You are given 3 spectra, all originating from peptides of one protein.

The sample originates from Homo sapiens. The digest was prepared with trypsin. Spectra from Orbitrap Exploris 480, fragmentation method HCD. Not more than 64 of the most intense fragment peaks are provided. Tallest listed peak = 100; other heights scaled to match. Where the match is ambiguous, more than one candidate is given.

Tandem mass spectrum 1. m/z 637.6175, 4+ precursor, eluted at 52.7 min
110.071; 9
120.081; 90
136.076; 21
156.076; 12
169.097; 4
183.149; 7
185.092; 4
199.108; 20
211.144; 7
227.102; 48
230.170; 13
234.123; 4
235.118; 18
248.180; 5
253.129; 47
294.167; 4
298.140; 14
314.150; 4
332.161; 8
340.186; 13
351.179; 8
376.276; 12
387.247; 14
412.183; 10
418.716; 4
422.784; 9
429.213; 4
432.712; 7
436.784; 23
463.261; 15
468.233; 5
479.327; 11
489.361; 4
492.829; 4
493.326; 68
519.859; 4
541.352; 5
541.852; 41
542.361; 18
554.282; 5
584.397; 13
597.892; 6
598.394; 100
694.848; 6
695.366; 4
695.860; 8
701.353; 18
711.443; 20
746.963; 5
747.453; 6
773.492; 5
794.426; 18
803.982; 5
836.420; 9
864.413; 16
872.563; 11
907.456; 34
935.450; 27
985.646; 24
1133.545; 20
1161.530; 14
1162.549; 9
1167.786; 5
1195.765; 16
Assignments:
156.076: y1
253.129: y2
794.426: y7
773.492: b3
387.247: b3²⁺
872.563: b4
436.784: b4²⁺
985.646: b5
493.326: b5²⁺
541.852: b6²⁺
598.394: b7²⁺
711.443: b9²⁺
746.963: b10²⁺
803.982: b11²⁺
235.118: y2-H2O
183.149: int. LP-CO
185.092: int. PS
199.108: int. PE-CO
211.144: int. LP
227.102: int. PE
298.140: int. PEA
314.150: int. FPS-H2O
332.161: int. FPS
340.186: int. LPE
412.183: int. PEAN
429.213: int. PSFP
110.071: imm H
120.081: imm F
230.170: intact tag
ID: (tmt)-K(tmt)GEVLPLPEANFPSFPLPH (confidence 99%)

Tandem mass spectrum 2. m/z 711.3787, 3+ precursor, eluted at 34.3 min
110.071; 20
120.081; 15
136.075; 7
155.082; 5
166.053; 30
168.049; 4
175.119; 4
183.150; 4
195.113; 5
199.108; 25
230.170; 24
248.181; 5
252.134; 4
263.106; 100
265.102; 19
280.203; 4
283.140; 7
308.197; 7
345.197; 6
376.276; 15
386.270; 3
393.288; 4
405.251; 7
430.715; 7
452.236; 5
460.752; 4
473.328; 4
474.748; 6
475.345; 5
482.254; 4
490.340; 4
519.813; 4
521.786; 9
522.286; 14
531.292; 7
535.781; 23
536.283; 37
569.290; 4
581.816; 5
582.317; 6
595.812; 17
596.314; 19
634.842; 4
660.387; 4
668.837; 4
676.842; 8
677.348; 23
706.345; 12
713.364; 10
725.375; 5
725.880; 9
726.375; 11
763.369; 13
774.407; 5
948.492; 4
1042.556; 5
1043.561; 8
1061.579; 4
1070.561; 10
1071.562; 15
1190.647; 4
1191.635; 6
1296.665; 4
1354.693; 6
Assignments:
166.053: y1
263.106: y2
345.197: b1
482.254: b2
569.290: b3
706.345: b4
763.369: b5
430.715: b6²⁺
1070.561: b8
535.781: b8²⁺
676.842: b11²⁺
725.375: b12²⁺
199.108: y2-CH4SO
948.492: y9-NH3
1042.556: a8
252.134: int. GPP
283.140: int. PQG
308.197: int. PPL
405.251: int. PPLP
110.071: imm H
230.170: intact tag
ID: (tmt)-DHSHGPPLPQGPPPLLPM(ox) (confidence 95%)

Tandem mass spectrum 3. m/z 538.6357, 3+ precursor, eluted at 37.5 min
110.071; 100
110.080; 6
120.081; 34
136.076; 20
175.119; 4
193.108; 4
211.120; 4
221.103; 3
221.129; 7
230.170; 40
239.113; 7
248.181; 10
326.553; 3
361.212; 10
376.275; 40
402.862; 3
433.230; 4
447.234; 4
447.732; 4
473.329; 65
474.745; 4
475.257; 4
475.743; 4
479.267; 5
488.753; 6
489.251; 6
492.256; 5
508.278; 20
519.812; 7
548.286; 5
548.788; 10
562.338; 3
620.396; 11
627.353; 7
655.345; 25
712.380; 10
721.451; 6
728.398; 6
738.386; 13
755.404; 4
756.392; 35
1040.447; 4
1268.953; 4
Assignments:
376.275: y1
473.329: y2
620.396: y3
721.451: y4
627.353: y8²⁺
361.212: b1
508.278: b2
655.345: b3
756.392: b4
447.234: b5²⁺
738.386: b4-H2O
488.753: b6-H2O²⁺
728.398: a4
211.120: int. TH-CO
221.103: int. TH-H2O
239.113: int. TH
110.071: imm H
120.081: imm F
230.170: intact tag
447.732: b5²⁺ isotope
489.251: b6-H2O²⁺ isotope
ID: (tmt)-MFFTHTFPK(tmt) (confidence 99%)

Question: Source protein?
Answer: Histidine-rich glycoprotein (HRG, P04196).

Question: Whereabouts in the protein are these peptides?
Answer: DHSHGPPLPQGPPPLLPM (305-322), KGEVLPLPEANFPSFPLPH (466-484), MFFTHTFPK (517-525).

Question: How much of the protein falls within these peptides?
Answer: 46 of the 525 residues, or 9%.